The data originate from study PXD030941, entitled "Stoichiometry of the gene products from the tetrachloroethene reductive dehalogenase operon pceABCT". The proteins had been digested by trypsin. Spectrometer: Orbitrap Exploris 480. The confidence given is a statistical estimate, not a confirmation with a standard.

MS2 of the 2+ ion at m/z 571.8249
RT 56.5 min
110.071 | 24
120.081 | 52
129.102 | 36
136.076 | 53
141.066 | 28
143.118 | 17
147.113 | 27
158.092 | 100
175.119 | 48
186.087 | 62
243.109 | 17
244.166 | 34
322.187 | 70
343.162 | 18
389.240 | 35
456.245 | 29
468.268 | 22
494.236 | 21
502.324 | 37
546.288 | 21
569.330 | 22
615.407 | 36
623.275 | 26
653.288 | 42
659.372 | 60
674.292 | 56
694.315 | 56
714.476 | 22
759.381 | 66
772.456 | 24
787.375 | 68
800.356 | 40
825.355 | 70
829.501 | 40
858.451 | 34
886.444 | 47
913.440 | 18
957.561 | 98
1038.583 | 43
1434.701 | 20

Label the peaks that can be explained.
y1-H2O at 129.102, y1 at 147.113, a2 at 158.092, b2 at 186.087, b3 at 243.109, int GADV at 343.162, y3 at 389.240, y4 at 502.324, y5 at 615.407, y6 at 714.476, y7 at 829.501, y9 at 957.561

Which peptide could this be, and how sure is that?
NAGADVIILEK [99%]
Likely co-fragmented peptide: LRDEC[Carbamidomethyl]LVMAEGDFR, charge 3, m/z 570.94; its peaks: y1 at 175.119, y2 at 322.187, y4 at 494.236, y5 at 623.275, b5 at 674.292, y6 at 694.315, b6 at 787.375, y7 at 825.355, b7 at 886.444